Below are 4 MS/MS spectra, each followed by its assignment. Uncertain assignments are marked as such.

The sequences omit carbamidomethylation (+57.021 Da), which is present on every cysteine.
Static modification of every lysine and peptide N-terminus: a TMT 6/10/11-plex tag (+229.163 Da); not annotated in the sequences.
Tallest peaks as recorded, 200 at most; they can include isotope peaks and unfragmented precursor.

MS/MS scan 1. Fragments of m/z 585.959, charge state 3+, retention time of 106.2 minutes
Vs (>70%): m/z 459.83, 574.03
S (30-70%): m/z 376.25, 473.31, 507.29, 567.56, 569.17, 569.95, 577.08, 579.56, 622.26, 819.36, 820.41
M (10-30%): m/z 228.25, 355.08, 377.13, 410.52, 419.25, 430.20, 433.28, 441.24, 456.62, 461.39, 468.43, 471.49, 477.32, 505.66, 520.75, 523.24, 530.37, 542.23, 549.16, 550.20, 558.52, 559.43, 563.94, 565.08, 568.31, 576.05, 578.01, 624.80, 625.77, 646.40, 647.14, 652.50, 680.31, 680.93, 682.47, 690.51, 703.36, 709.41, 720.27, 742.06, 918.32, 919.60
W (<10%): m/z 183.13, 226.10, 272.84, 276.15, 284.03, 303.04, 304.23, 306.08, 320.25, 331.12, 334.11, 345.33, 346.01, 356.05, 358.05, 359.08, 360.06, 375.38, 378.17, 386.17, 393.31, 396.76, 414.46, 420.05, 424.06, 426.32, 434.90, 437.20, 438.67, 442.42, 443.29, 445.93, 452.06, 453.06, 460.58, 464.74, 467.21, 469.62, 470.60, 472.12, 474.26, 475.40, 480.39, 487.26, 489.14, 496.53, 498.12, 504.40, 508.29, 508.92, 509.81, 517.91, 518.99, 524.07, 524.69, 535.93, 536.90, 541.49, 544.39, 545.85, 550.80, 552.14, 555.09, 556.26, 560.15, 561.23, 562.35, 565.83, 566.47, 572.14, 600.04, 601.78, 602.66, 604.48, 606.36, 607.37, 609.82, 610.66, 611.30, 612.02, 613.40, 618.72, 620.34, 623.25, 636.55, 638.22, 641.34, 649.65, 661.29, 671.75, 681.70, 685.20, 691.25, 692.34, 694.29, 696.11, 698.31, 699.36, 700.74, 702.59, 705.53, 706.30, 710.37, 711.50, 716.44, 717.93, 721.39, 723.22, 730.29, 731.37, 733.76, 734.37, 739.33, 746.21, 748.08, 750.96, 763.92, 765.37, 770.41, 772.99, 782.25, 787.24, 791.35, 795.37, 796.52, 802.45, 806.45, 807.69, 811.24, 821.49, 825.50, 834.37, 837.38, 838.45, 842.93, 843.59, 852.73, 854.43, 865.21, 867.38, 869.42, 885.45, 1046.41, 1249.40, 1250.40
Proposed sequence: unassigned

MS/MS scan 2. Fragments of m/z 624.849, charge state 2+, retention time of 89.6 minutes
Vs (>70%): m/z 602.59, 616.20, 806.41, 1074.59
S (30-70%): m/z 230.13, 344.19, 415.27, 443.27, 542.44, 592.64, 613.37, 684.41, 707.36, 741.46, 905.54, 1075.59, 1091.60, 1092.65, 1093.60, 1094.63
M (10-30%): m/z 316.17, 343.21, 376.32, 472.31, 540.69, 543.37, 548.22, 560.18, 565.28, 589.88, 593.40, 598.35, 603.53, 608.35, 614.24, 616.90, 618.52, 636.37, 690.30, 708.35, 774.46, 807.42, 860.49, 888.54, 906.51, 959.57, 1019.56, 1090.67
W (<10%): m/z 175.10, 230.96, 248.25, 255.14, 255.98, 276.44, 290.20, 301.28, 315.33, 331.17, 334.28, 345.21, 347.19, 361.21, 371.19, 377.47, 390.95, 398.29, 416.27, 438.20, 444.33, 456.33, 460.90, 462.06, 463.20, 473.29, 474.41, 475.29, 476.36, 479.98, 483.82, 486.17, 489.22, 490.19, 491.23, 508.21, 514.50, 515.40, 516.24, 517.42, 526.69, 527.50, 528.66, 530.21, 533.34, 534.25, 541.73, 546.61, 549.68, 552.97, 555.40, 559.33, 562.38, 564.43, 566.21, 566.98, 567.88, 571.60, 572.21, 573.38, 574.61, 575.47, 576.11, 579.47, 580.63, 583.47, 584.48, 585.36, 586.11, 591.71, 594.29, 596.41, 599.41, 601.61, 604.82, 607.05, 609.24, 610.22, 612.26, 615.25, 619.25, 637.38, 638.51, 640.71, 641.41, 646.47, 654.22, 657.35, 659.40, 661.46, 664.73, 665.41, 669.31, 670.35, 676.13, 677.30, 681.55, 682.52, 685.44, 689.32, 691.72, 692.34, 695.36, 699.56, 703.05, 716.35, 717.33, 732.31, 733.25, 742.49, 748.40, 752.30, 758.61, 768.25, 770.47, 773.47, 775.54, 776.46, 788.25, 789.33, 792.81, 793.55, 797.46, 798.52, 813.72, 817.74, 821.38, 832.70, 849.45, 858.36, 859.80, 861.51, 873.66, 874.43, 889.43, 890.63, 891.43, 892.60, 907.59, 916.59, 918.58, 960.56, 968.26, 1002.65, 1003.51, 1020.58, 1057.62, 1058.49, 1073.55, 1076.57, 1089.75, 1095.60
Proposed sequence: no peptide assigned

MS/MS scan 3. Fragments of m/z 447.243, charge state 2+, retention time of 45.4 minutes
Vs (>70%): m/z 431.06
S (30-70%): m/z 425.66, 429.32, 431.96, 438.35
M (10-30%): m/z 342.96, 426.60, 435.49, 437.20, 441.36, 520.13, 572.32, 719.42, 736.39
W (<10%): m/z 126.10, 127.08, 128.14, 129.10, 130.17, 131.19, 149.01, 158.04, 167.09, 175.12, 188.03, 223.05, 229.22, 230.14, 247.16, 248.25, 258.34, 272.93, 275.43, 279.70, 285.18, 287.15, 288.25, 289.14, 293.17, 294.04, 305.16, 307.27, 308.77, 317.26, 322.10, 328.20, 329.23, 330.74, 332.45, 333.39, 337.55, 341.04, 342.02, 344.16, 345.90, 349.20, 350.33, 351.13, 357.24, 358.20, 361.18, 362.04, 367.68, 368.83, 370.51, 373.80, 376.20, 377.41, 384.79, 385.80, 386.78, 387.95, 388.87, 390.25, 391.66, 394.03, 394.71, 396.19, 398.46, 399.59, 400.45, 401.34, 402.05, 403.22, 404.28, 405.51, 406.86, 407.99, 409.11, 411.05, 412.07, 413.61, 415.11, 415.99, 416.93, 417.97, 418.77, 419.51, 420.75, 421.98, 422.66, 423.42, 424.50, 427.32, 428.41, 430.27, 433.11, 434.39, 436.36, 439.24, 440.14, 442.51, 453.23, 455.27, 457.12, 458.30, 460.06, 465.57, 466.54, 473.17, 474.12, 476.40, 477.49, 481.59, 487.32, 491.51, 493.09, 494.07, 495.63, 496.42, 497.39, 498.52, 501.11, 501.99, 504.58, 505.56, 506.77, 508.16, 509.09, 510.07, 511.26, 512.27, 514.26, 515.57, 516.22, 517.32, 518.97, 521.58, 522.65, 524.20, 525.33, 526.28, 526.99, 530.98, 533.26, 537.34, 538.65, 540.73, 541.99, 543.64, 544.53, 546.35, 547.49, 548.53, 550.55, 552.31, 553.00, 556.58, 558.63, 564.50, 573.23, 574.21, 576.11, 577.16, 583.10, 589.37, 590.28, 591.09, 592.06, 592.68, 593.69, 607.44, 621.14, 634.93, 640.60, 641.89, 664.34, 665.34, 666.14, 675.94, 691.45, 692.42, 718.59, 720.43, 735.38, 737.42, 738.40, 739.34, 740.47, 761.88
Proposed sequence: not identified

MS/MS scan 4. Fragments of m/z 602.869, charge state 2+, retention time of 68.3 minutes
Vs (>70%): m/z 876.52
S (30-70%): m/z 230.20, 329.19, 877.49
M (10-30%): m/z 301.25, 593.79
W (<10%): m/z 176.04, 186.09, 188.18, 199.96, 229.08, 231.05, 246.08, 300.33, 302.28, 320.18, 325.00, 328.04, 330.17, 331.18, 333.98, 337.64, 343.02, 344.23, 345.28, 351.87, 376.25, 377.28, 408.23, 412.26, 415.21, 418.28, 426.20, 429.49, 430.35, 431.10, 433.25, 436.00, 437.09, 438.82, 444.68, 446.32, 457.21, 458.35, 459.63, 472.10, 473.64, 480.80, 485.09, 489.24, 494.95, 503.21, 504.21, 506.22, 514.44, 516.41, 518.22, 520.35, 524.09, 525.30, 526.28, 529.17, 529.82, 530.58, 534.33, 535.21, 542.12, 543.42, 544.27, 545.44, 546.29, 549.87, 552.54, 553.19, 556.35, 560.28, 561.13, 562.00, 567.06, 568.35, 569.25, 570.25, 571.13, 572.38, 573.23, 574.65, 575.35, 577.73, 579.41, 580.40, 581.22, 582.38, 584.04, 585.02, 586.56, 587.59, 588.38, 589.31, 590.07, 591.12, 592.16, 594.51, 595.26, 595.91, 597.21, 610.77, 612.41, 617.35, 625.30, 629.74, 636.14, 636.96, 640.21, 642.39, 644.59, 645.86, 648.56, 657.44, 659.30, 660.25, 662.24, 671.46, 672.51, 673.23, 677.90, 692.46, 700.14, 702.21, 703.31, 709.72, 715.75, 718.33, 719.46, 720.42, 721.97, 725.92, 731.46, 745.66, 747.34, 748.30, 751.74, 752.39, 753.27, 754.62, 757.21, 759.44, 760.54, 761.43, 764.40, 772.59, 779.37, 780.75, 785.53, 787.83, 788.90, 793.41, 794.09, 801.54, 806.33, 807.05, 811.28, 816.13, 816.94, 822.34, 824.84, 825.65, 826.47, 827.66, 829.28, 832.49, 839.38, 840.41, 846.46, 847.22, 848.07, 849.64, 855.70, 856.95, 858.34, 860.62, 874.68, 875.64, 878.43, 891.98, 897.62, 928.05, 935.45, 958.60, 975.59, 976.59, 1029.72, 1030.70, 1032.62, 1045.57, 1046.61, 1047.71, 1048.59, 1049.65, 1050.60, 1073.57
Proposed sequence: VPSSATGK
Estimated confidence: more likely than not, 70%
Lower-ranked matches: none of these (less likely, 30%)
Assigned peaks: 301.25 [a1] | 329.19 [b1] | 376.25 [y1] | 377.28 [y1 M+1] | 433.25 [y2] | 534.33 [y3] | 535.21 [y3 M+1] | 582.38 [b4-H2O] | 593.79 [p-H2O++] | 671.46 [b5] | 672.51 [b5 M+1] | 692.46 [y5] | 876.52 [y7] | 877.49 [y7 M+1]

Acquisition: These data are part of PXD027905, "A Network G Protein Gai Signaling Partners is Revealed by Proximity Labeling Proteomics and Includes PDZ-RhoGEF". Biological source: Homo sapiens. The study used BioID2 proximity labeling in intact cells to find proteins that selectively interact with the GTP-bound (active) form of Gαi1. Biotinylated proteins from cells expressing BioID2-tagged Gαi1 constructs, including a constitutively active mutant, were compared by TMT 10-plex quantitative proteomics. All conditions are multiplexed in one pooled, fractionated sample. Digested with trypsin. Which instrument and fragmentation? Orbitrap Fusion and CID. MS2 resolution: low (0.5 m/z tolerance).